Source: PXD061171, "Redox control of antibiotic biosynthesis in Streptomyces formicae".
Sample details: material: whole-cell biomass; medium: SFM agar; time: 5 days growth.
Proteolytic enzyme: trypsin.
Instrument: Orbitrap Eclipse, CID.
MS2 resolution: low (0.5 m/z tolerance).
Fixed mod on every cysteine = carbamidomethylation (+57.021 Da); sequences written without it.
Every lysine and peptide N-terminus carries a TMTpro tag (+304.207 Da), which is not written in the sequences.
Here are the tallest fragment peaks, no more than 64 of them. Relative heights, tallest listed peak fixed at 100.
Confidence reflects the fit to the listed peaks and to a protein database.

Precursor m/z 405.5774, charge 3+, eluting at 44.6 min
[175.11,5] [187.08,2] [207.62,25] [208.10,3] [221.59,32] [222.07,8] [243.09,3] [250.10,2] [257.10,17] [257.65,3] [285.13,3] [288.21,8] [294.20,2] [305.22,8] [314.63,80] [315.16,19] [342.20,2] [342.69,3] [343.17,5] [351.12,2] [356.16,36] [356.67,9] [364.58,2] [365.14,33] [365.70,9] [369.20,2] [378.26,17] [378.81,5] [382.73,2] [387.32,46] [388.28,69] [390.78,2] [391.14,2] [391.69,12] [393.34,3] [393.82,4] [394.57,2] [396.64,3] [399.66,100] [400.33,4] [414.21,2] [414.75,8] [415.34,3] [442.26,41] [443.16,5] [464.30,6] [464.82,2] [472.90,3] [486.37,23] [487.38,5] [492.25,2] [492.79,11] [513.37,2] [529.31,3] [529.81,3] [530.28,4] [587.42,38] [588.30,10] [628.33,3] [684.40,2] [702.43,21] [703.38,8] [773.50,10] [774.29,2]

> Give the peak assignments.
y1 175.11
y2 288.21
y3 387.32
y4 486.37
y5 587.42
y5²⁺ 294.20
y6 702.43
y7 773.50
b1 442.26
b1²⁺ 221.59
b2 513.37
b2²⁺ 257.10
b3 628.33
b3²⁺ 314.63
b4²⁺ 365.14
b5²⁺ 414.75
b6²⁺ 464.30
y7-H2O²⁺ 378.26
b4-H2O²⁺ or b4-NH3²⁺ 356.67
prec-H2O³⁺ 399.66
b1 isotope 443.16
y4 isotope 487.38
y5 isotope 588.30
y6 isotope 703.38

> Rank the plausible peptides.
HADTVVLR
Reliability: confident

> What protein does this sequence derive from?
Amidase (KY5_2970, A0A291Q8V3), residues 441 to 448.